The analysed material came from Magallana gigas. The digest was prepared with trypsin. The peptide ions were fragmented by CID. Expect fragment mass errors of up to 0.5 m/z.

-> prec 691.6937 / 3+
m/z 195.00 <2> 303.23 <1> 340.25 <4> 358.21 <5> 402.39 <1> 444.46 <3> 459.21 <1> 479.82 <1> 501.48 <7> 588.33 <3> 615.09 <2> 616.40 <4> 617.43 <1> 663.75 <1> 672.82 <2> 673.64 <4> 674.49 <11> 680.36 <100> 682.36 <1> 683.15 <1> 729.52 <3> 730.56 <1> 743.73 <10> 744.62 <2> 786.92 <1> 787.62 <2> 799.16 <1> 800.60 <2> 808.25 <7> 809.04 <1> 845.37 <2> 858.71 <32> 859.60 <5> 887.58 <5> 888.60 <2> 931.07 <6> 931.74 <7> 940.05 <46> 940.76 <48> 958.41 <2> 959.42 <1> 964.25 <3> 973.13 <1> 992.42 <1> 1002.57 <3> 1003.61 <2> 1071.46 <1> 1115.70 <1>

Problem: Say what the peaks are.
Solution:
501.48: y4
616.40: y5
729.52: y6
887.58: y8
444.46: y8²⁺
1002.57: y9
1115.70: y10
743.73: y14²⁺
808.25: y15²⁺
858.71: y16²⁺
940.05: y17²⁺
358.21: b3
588.33: b5
845.37: b8
958.41: b9
964.25: b18²⁺
931.07: y17-H2O²⁺
340.25: b3-H2O
617.43: y5+i
730.56: y6+i
888.60: y8+i
959.42: b9+i
1003.61: y9+i

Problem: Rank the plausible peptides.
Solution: GHYTEGAELIDSALDVVRK (confident, 99%)